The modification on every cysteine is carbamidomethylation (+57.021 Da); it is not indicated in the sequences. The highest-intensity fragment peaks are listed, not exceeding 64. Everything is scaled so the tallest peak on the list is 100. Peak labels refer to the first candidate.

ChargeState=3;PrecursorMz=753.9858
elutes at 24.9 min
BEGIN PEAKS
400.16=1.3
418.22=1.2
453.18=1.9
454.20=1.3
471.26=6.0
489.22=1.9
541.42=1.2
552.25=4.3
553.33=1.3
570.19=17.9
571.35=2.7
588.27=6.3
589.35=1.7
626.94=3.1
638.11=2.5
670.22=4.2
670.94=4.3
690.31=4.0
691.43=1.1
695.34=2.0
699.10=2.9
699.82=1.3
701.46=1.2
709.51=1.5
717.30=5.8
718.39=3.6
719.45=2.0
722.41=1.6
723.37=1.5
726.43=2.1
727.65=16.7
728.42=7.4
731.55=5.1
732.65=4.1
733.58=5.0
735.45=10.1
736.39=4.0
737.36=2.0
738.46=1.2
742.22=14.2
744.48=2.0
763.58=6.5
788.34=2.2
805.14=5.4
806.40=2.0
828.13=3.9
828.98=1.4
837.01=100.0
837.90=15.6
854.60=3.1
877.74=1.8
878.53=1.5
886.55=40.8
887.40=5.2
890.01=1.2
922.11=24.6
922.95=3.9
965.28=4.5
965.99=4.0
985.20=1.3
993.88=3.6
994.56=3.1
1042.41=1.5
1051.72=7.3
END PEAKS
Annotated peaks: 626.94 -> y_11^2 | 727.65 -> y_13^2 | 763.58 -> y_14^2 | 837.01 -> y_15^2 | 886.55 -> y_16^2 | 922.11 -> y_17^2 | 993.88 -> y_19^2 | 1051.72 -> y_20^2 | 588.27 -> b_7 | 735.45 -> b_8 | 471.26 -> b_6-H2O | 717.30 -> b_8-H2O | 788.34 -> b_9-H2O | 570.19 -> b_7-H2O or y_10^2 | 589.35 -> b_7 13C | 736.39 -> b_8 13C
Candidate sequences: {"GTDGSAVFADSNGPHGM(+15.99)SSM(+15.99)FR": "98%"}
PTMs: oxidation on M17 and oxidation on M20
Monoisotopic mass: 2258.9321 Da
Share of listed intensity explained: 63%
Backbone bonds with an ion: 8 of 21

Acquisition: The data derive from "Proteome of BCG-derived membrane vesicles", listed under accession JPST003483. The analysed material came from Mycobacterium tuberculosis variant bovis BCG. The sample: strain: BCG; material: membrane vesicles; extract: SDS-PAGE in-gel tryptic digest. Protein cleavage by trypsin. These spectra were measured on LTQ Orbitrap Velos Pro. Expect fragment mass errors of up to 0.5 m/z.